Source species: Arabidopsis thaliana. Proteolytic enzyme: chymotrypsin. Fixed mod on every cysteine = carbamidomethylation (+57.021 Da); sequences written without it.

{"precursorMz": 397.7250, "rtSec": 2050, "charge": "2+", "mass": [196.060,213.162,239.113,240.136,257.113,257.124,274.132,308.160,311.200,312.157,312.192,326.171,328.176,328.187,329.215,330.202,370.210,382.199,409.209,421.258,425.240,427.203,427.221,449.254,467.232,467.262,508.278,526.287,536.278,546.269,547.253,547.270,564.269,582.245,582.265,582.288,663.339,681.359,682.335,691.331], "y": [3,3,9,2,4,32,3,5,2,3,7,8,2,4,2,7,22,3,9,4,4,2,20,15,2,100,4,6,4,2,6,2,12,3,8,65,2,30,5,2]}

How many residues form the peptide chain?
7 amino acid residues.

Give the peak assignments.
467.262 = y4; 582.288 = y5; 257.124 = y2; 681.359 = y6; 370.210 = y3; 427.221 = internal DPLT; 449.254 = y4-H2O; 239.113 = y2-H2O; 326.171 = internal DPL; 312.192 = internal PLT; 425.240 = b4; 328.187 = b3; 312.157 = internal VDP; 213.162 = b2; 663.339 = y6-H2O

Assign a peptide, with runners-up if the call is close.
- LVDPLTH (99%)